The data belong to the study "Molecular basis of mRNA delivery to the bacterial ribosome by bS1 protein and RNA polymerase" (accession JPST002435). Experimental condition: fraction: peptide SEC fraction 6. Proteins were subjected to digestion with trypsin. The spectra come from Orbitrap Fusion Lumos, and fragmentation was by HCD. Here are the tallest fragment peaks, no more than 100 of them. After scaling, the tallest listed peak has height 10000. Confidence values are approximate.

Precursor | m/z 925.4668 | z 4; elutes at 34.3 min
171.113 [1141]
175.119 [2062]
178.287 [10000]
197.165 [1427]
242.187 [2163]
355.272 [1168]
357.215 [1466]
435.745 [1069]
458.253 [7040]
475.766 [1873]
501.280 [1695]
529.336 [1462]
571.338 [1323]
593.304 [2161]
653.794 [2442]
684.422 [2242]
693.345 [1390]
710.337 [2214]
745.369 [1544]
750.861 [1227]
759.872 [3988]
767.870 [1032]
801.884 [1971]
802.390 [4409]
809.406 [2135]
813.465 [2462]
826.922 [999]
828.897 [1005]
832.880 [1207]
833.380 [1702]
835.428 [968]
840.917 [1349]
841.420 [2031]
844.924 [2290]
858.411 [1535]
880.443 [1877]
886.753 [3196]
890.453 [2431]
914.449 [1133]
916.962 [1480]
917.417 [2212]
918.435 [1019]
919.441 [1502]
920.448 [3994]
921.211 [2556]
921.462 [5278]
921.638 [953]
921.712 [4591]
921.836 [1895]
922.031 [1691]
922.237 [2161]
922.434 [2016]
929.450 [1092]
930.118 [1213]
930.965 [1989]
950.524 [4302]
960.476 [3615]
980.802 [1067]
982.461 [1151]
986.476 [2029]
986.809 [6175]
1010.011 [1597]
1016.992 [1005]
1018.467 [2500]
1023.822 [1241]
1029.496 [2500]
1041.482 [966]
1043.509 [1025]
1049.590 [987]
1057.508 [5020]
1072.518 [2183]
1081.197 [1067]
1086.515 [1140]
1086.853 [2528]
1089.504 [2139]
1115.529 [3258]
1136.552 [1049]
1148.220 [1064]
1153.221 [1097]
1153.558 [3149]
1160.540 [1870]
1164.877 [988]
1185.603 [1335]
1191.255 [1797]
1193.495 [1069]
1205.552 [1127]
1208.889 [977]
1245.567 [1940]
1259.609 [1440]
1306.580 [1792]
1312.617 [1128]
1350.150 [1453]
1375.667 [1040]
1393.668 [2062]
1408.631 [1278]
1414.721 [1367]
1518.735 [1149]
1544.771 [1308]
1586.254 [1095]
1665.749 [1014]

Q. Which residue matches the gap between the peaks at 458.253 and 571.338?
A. A gap of 113.085 fits leucine or isoleucine (L/I), residue mass 113.084.

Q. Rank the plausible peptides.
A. KIISSPTWSGLEDEHVSYNAGYTNVHELIPWR (99%)

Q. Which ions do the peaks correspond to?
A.
| m/z | ion |
|---|---|
| 175.119 | y1 |
| 242.187 | b2 |
| 355.272 | b3 |
| 458.253 | y3 |
| 475.766 | y7++ |
| 529.336 | b5 |
| 571.338 | y4 |
| 684.422 | y5 |
| 813.465 | y6 |
| 826.922 | y14-NH3++ |
| 835.428 | y14++ |
| 840.917 | b15++ |
| 841.420 | b15++ isotope |
| 890.453 | b16++ |
| 916.962 | y15++ |
| 921.211 | p-NH3++++ |
| 921.462 | p-NH3++++ isotope |
| 921.712 | p-NH3++++ 2nd isotope |
| 929.450 | y24+++ |
| 950.524 | y7 |
| 960.476 | y16++ |
| 1010.011 | y17++ |
| 1043.509 | b28+++ |
| 1049.590 | y8 |
| 1057.508 | y27+++ |
| 1072.518 | b19++ |
| 1081.197 | b29+++ |
| 1086.515 | y28+++ |
| 1086.853 | y28+++ isotope |
| 1115.529 | y29+++ |
| 1136.552 | b21++ |
| 1153.221 | y30+++ |
| 1153.558 | y30+++ isotope |
| 1259.609 | b23-H2O++ |
| 1350.150 | y23++ |
| 1393.668 | y24++ |
| 1414.721 | b13 |

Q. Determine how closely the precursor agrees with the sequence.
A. m/z (calc) = 925.4614; error = +5.8 ppm.